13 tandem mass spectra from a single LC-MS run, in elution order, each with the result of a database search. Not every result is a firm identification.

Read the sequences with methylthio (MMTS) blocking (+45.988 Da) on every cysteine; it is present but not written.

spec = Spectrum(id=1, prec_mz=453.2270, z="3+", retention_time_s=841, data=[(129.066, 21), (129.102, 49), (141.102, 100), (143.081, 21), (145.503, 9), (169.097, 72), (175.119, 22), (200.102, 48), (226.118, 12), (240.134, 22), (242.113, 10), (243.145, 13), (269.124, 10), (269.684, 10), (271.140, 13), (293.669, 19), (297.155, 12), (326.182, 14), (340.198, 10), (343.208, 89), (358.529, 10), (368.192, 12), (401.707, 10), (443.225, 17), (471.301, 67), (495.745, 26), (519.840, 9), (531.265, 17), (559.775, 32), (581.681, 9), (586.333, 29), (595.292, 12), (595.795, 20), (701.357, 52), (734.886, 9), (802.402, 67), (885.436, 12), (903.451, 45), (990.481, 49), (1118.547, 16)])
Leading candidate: PAAGASTTDDKPAR
Est. probability: 0.99
Alternative assignments: none
Labelled peaks: 129.066 (internal AG) | 141.102 (a2) | 143.081 (internal AA) | 169.097 (b2) | 175.119 (y1) | 200.102 (internal AAG) | 240.134 (b3) | 271.140 (internal AAGA) | 293.669 (y5²⁺) | 297.155 (b4) | 326.182 (y3-NH3) | 340.198 (a5) | 343.208 (y3) | 368.192 (b5) | 401.707 (y7²⁺) | 443.225 (y8-H2O²⁺) | 471.301 (y4) | 495.745 (y9²⁺) | 531.265 (y10²⁺) | 559.775 (y11²⁺) | 586.333 (y5) | 595.292 (y12²⁺) | 701.357 (y6) | 802.402 (y7) | 885.436 (y8-H2O) | 903.451 (y8) | 990.481 (y9) | 1118.547 (y11)

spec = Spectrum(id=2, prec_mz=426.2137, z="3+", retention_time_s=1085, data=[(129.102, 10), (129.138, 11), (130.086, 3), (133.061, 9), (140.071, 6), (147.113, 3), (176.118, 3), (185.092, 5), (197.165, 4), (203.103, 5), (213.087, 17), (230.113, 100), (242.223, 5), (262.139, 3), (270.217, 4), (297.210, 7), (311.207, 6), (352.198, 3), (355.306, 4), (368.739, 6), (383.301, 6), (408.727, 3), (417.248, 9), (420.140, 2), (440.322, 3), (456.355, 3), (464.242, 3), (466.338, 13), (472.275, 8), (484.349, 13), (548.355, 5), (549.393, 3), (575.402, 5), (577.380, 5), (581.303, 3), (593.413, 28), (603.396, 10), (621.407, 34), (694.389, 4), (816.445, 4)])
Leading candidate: ETTESEKPLDK
Est. probability: 0.75
Alternative assignments: none
Labelled peaks: 129.102 (y1-H2O) | 130.086 (y1-NH3) | 147.113 (y1) | 203.103 (a2) | 213.087 (b2-H2O) | 262.139 (y2) | 408.727 (y7²⁺) | 464.242 (y8-H2O²⁺) | 472.275 (y4) | 816.445 (y7)

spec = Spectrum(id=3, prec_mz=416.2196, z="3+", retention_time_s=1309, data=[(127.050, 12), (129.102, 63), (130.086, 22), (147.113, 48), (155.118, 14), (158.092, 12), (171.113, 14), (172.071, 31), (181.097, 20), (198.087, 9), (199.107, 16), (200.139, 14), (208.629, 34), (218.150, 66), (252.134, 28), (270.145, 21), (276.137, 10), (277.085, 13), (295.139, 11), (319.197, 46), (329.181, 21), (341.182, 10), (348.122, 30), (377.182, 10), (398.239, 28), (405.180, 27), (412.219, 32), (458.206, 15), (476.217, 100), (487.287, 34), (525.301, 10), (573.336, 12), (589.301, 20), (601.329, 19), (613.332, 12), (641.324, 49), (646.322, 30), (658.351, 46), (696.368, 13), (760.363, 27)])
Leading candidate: KM(ox)EALGNAPTAK
Est. probability: 0.99
Alternative assignments: none
Labelled peaks: 129.102 (y1-H2O) | 130.086 (y1-NH3) | 147.113 (y1) | 171.113 (internal LG) | 172.071 (internal GN) | 181.097 (internal PT-H2O) | 199.107 (internal PT) | 200.139 (y2-H2O) | 208.629 (y4²⁺) | 218.150 (y2) | 252.134 (internal APT-H2O) | 270.145 (internal APT) | 276.137 (b2) | 277.085 (internal M(ox)E) | 319.197 (y3) | 341.182 (b3-CH4SO) | 348.122 (internal M(ox)EA) | 377.182 (a3) | 398.239 (y4-H2O) | 405.180 (b3) | 412.219 (b4-CH4SO) | 458.206 (b4-H2O) | 476.217 (b4) | 487.287 (y5) | 525.301 (b5-CH4SO) | 589.301 (b5) | 601.329 (y6) | 641.324 (y7-NH3) | 646.322 (b6) | 658.351 (y7) | 696.368 (b7-CH4SO) | 760.363 (b7)

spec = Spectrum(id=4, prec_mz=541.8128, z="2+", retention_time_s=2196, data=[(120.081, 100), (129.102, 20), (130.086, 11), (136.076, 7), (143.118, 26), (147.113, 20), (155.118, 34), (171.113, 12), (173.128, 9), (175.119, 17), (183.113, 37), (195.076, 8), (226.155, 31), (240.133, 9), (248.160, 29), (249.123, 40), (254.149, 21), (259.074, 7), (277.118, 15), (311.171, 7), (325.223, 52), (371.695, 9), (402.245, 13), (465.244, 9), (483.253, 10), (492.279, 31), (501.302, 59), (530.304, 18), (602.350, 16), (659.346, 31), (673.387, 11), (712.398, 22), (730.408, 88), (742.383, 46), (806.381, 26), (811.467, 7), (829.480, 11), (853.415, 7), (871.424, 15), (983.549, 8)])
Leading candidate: VAT(-h2o)VGATPGVTK
Est. probability: 0.90
Alternative assignments: none
Labelled peaks: 129.102 (y1-H2O) | 130.086 (y1-NH3) | 143.118 (a2) | 147.113 (y1) | 155.118 (internal T(-h2o)V-CO) | 171.113 (b2) | 183.113 (internal T(-h2o)V) | 226.155 (a3) | 240.133 (internal T(-h2o)VG) | 248.160 (y2) | 254.149 (b3) | 311.171 (internal AT(-h2o)VG) | 492.279 (y11²⁺) | 501.302 (y5) | 602.350 (y6) | 673.387 (y7) | 712.398 (y8-H2O) | 730.408 (y8) | 811.467 (y9-H2O) | 829.480 (y9) | 983.549 (y11)

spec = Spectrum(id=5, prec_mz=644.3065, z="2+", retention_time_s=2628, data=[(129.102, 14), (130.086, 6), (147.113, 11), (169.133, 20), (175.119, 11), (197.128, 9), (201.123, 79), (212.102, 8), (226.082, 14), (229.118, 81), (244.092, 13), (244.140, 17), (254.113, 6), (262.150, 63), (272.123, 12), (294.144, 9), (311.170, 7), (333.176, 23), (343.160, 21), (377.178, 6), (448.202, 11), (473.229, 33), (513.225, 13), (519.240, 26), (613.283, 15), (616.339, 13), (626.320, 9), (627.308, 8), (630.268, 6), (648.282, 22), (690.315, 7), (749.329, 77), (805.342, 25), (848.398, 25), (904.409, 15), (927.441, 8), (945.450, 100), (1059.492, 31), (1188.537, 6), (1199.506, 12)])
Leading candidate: VENPVTEADGEK
Est. probability: 0.99
Alternative assignments: none
Labelled peaks: 129.102 (y1-H2O) | 130.086 (y1-NH3) | 147.113 (y1) | 169.133 (internal PV-CO) | 197.128 (internal PV) | 201.123 (a2) | 212.102 (internal NP) | 226.082 (internal EN-H2O) | 229.118 (b2) | 244.092 (internal EN) | 311.170 (internal NPV) | 333.176 (y3) | 343.160 (b3) | 448.202 (y4) | 473.229 (y9²⁺) | 519.240 (y5) | 613.283 (internal PVTEAD) | 630.268 (y6-H2O) | 648.282 (y6) | 749.329 (y7) | 848.398 (y8) | 927.441 (y9-H2O) | 945.450 (y9) | 1059.492 (y10) | 1188.537 (y11)

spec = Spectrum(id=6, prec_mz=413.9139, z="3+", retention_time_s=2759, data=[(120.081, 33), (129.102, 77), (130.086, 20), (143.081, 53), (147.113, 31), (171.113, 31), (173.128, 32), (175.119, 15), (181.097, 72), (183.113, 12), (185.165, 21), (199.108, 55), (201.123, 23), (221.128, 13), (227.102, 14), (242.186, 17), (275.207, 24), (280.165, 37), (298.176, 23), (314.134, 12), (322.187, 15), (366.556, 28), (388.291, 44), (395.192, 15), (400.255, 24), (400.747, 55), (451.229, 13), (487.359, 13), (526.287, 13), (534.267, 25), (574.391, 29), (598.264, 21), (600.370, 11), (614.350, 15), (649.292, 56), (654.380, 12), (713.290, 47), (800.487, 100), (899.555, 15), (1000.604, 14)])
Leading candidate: AAPTVPESVLKK
Est. probability: 0.99
Alternative assignments: none
Labelled peaks: 129.102 (y1-H2O) | 130.086 (y1-NH3) | 143.081 (b2) | 147.113 (y1) | 275.207 (y2) | 280.165 (internal PTV-H2O) | 298.176 (internal PTV) | 314.134 (internal PES) | 366.556 (y10³⁺) | 388.291 (y3) | 400.747 (y7²⁺) | 487.359 (y4) | 526.287 (internal PESVL) | 574.391 (y5) | 654.380 (internal PESVLK) | 800.487 (y7) | 899.555 (y8) | 1000.604 (y9)

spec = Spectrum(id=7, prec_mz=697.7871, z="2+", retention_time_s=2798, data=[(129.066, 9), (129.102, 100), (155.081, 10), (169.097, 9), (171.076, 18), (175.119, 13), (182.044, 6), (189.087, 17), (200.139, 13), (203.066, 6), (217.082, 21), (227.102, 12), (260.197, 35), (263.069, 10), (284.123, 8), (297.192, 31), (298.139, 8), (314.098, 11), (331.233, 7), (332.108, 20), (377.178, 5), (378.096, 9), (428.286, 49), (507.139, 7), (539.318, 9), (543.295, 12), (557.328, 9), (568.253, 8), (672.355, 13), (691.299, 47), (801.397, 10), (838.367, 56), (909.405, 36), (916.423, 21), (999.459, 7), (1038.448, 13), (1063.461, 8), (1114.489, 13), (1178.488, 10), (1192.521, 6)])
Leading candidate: TDDM(ox)DEDEPAKL
Est. probability: 0.99
Alternative assignments: none
Labelled peaks: 189.087 (a2) | 217.082 (b2) | 260.197 (y2) | 297.192 (internal PAK) | 298.139 (internal EPA) | 314.098 (b3-H2O) | 331.233 (y3) | 332.108 (b3) | 378.096 (internal DDM(ox)) | 428.286 (y4) | 507.139 (internal DM(ox)DE) | 539.318 (y5-H2O) | 557.328 (y5) | 672.355 (y6) | 801.397 (y7) | 916.423 (y8) | 999.459 (y9-CH4SO) | 1063.461 (y9) | 1114.489 (y10-CH4SO) | 1178.488 (y10)

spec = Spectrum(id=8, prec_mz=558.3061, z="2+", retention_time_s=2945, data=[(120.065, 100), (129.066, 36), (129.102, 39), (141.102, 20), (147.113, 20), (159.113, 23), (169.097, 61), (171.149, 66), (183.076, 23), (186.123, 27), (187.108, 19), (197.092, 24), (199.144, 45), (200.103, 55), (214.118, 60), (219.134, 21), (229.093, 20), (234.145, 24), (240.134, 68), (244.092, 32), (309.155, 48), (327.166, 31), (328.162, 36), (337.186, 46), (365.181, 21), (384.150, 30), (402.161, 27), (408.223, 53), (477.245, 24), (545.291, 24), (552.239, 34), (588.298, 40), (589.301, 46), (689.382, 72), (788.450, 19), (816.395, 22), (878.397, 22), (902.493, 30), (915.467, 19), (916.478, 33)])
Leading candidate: VNNVVENLSK
Est. probability: 0.99
Alternative assignments: none
Labelled peaks: 129.102 (y1-H2O) | 147.113 (y1) | 186.123 (a2) | 197.092 (b2-NH3) | 214.118 (b2) | 234.145 (y2) | 328.162 (b3) | 689.382 (y6) | 788.450 (y7) | 902.493 (y8)

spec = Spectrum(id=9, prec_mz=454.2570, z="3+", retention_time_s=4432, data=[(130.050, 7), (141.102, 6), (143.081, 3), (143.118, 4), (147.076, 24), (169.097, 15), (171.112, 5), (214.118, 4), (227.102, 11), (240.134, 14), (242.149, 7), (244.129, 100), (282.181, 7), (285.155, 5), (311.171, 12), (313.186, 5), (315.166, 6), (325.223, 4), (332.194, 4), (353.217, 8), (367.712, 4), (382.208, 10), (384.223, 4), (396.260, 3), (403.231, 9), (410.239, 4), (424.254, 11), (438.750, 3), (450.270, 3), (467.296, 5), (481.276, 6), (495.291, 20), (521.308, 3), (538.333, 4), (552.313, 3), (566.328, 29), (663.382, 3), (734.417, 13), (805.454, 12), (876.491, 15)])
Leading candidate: APAIAAAPAAAVAAPQ
Est. probability: 0.99
Alternative assignments: none
Labelled peaks: 130.050 (y1-NH3) | 141.102 (a2) | 143.081 (internal AA) | 143.118 (internal AV-CO) | 147.076 (y1) | 169.097 (b2) | 171.112 (internal AV) | 214.118 (internal AAA) | 227.102 (y2-NH3) | 240.134 (b3) | 242.149 (internal AAV) | 244.129 (y2) | 282.181 (internal PAI) | 311.171 (internal AAAP) | 313.186 (internal AAAV) | 315.166 (y3) | 325.223 (a4) | 353.217 (b4) | 396.260 (a5) | 410.239 (internal PAAAV) | 424.254 (b5) | 467.296 (a6) | 481.276 (internal PAAAVA) | 495.291 (b6) | 538.333 (a7) | 566.328 (b7) | 663.382 (b8) | 734.417 (b9) | 805.454 (b10) | 876.491 (b11)

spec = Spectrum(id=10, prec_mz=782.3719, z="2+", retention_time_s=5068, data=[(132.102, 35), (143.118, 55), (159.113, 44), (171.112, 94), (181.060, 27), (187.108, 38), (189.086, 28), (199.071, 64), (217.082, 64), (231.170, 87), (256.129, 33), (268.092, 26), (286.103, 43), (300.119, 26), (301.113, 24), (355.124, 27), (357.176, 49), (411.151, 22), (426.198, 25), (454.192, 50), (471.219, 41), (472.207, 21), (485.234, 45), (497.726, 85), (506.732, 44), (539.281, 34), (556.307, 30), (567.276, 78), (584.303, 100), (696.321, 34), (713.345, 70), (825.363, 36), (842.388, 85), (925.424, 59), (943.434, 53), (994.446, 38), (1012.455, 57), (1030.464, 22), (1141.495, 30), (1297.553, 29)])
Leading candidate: VAADNIEETSESSVL
Est. probability: 0.99
Alternative assignments: none
Labelled peaks: 132.102 (y1) | 143.118 (a2) | 159.113 (internal SV-CO) | 171.112 (b2) | 187.108 (internal SV) | 189.086 (internal TS) | 199.071 (internal SE-H2O) | 217.082 (internal SE) | 231.170 (y2) | 301.113 (internal ADN) | 357.176 (b4) | 454.192 (b5-NH3) | 471.219 (b5) | 472.207 (internal DNIE) | 556.307 (a6) | 567.276 (b6-NH3) | 584.303 (b6) | 696.321 (b7-NH3) | 713.345 (b7) | 825.363 (b8-NH3) | 842.388 (b8) | 925.424 (b9-H2O) | 943.434 (b9) | 1012.455 (b10-H2O) | 1030.464 (b10) | 1141.495 (b11-H2O)

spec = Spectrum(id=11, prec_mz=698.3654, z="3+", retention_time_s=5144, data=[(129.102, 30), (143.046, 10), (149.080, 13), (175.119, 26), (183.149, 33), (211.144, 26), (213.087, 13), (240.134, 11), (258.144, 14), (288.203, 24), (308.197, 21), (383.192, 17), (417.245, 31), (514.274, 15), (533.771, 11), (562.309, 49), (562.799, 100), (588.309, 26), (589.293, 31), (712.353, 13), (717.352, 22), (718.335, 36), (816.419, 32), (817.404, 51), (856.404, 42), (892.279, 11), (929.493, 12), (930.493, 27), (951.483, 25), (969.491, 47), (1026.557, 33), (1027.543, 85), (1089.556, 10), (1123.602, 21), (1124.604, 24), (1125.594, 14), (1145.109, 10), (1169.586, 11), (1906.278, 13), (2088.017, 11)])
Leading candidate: EKPDVASELPPIVEGN(deam)EIR
Est. probability: 0.95
Alternative assignments: none
Labelled peaks: 175.119 (y1) | 183.149 (internal LP-CO) | 211.144 (internal LP) | 213.087 (internal PD) | 240.134 (b2-H2O) | 258.144 (b2) | 288.203 (y2) | 308.197 (internal LPP) | 383.192 (internal PDVA) | 417.245 (y3) | 514.274 (y9²⁺) | 533.771 (b10²⁺) | 562.799 (y10²⁺) | 589.293 (y5) | 718.335 (y6) | 817.404 (y7) | 856.404 (b8) | 930.493 (y8) | 951.483 (b9-H2O) | 969.491 (b9) | 1027.543 (y9)

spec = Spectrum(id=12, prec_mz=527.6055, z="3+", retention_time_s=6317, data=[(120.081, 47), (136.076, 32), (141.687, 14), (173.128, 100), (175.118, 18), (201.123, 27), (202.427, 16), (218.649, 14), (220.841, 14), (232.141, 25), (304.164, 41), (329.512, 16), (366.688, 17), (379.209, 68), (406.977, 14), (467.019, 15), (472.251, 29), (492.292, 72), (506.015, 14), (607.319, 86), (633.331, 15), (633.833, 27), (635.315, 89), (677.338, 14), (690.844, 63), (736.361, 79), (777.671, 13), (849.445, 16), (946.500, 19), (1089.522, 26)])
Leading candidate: SLDRYPLEDLFGR
Est. probability: 0.99
Alternative assignments: none
Labelled peaks: 120.081 (F immonium) | 136.076 (Y immonium) | 173.128 (a2) | 175.118 (y1) | 201.123 (b2) | 232.141 (y2) | 304.164 (y5²⁺) | 366.688 (b6²⁺) | 379.209 (y3) | 472.251 (b4) | 492.292 (y4) | 607.319 (y5) | 633.331 (y10²⁺) | 635.315 (b5) | 690.844 (y11²⁺) | 736.361 (y6) | 849.445 (y7) | 946.500 (y8) | 1089.522 (b9)

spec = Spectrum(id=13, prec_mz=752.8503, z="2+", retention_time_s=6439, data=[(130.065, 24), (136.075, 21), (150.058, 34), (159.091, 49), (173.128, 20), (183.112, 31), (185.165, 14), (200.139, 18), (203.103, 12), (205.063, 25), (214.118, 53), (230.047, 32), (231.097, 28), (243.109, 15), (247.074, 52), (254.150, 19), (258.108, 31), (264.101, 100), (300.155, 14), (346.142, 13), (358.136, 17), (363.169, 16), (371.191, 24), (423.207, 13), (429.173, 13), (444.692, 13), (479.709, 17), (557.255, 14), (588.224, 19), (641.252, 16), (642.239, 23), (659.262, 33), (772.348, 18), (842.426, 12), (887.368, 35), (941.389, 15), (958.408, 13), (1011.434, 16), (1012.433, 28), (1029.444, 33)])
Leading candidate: TENQDAIDAAIVNM
Est. probability: 0.99
Alternative assignments: none
Labelled peaks: 150.058 (y1) | 203.103 (a2) | 214.118 (internal VN) | 231.097 (b2) | 243.109 (internal NQ) | 247.074 (y2-NH3) | 258.108 (internal DAA) | 264.101 (y2) | 300.155 (internal DAI) | 346.142 (y3-NH3) | 358.136 (internal NQD) | 363.169 (y3) | 371.191 (internal AIDA) | 429.173 (internal NQDA) | 588.224 (b5) | 641.252 (b6-H2O) | 642.239 (b6-NH3) | 659.262 (b6) | 772.348 (b7) | 887.368 (b8) | 941.389 (b9-NH3) | 958.408 (b9) | 1011.434 (b10-H2O) | 1029.444 (b10)

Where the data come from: The material is from Marchantia polymorpha. Proteins were digested with trypsin. Instrument = Orbitrap Exploris 480; fragmentation = HCD.